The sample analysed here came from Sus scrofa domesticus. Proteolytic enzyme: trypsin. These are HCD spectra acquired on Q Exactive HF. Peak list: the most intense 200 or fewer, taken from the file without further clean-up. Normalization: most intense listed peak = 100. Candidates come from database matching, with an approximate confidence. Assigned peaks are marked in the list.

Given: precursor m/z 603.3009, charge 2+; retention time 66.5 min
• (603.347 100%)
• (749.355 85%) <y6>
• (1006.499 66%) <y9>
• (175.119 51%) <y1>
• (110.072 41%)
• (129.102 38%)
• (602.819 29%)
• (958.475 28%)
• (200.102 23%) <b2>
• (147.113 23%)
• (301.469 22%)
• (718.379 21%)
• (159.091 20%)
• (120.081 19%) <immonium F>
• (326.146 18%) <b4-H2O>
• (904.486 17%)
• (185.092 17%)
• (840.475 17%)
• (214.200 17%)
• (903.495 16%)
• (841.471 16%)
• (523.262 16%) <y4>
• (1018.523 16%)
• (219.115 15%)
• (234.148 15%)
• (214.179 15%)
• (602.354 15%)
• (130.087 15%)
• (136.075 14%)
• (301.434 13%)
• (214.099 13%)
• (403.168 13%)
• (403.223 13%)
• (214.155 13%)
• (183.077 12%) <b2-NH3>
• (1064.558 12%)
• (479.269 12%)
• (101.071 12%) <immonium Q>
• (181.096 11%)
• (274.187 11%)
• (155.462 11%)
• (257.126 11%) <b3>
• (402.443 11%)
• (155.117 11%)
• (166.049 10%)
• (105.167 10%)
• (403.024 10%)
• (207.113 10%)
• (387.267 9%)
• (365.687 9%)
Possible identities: {"AQGSLPEFSNR": "good, 95%"}
Mods: none
Chemical formula: C51H80N16O18
Error: +3.0 ppm
Backbone bonds with an ion: 5 of 10
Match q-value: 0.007
Residues the ladder does not order: A1-Q2, S4-L5, P6-E7, F8-N10